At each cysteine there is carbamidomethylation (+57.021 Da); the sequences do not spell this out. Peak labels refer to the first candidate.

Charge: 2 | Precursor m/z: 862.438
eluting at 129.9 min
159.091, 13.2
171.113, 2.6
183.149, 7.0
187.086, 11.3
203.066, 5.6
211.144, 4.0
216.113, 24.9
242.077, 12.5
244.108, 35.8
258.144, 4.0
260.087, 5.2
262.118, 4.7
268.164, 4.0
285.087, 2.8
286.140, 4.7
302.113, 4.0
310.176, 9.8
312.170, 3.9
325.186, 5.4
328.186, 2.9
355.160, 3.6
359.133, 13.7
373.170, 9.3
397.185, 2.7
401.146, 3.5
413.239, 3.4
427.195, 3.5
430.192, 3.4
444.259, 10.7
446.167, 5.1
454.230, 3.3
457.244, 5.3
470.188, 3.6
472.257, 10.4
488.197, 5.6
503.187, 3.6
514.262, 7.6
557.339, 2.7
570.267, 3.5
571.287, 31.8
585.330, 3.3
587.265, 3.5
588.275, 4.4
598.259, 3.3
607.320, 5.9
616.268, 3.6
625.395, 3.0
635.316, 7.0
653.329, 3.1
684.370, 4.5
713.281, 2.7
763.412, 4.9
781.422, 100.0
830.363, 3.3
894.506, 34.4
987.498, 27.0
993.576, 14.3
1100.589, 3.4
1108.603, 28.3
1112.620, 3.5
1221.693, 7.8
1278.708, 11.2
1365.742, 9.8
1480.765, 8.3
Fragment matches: 781.422 (y7), 244.108 (b2), 894.506 (y8), 571.287 (y5), 1108.603 (y10), 216.113 (a2), 993.576 (y9), 359.133 (b3), 159.091 (imm. W), 242.077 (internal DSG-H2O), 1278.708 (y12), 472.257 (internal PIGGF), 310.176 (y2), 1365.742 (y13), 373.170 (internal DSGL), 1480.765 (y14), 1221.693 (y11), 514.262 (y4), 183.149 (internal LP-CO), 635.316 (internal PIGGFY), 203.066 (internal DS), 325.186 (internal PIGG), 457.244 (y3), 260.087 (internal DSG), 446.167 (b4), 286.140 (internal GLD), 262.118 (internal GGF), 684.370 (y6), 588.275 (a6), 211.144 (internal LP), 268.164 (internal PIG), 258.144 (internal SGL), 302.113 (internal WD), 616.268 (b6), 503.187 (b5), 598.259 (b6-H2O), 830.363 (b8), 328.186 (internal LDV), 713.281 (b7-H2O), 171.113 (internal GL)
Leading candidate: GWDSGLDVLPIGGFYK
Assignment confidence: secure
Also possible: none
Mods: none | Calculated monoisotopic mass: 1722.8617 Da | Matched intensity: 79% | Backbone bonds with an ion: 13 of 15 | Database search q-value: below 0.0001 | Species: Ruegeria pomeroyi | Order taken from the database: G1-W2, Y15-K16

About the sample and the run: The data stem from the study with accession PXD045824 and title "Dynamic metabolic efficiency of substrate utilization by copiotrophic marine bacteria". The study covers Alteromonas macleodii and Ruegeria pomeroyi DSS-3. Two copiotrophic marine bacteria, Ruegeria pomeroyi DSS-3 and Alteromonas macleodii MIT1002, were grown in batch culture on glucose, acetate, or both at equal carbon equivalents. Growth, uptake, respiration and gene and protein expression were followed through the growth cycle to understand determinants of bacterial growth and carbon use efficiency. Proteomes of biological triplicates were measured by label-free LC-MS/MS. Recorded for this sample: strain: DSS-3; material: cells; medium: acetate. Digestion enzyme: trypsin. Spectra from Orbitrap Fusion.